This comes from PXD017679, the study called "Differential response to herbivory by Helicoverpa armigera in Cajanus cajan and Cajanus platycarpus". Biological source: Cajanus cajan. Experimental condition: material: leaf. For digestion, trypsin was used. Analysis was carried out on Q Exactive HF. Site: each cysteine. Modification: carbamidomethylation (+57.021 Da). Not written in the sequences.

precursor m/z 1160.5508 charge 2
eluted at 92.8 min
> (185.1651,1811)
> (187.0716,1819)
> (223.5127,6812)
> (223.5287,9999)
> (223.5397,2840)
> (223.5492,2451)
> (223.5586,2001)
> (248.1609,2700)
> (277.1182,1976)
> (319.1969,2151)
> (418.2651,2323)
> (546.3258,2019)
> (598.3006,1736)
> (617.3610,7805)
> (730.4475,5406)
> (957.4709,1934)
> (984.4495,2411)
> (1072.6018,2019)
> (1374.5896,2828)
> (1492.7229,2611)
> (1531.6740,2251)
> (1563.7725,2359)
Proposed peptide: VLGEGDADASDSMNDILAQVATK
P(correct): 90%
Alternative assignments: n/a
Modified residues: none | Molecular formula: C95H158N26O39S | Error: -1.3 ppm | Intensity explained: 47% | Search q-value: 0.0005 | Precursor neutral mass: 2319.087 Da | Order not fixed by the main ion series: V1-D8, S10-M13, N14-I16, T22-K23
Fragment annotation: 185.1651 (a2) | 187.0716 (int GE) | 248.1609 (y2) | 319.1969 (y3) | 418.2651 (y4) | 546.3258 (y5) | 617.3610 (y6) | 730.4475 (y7) | 1072.6018 (y10) | 1492.7229 (y14) | 1563.7725 (y15)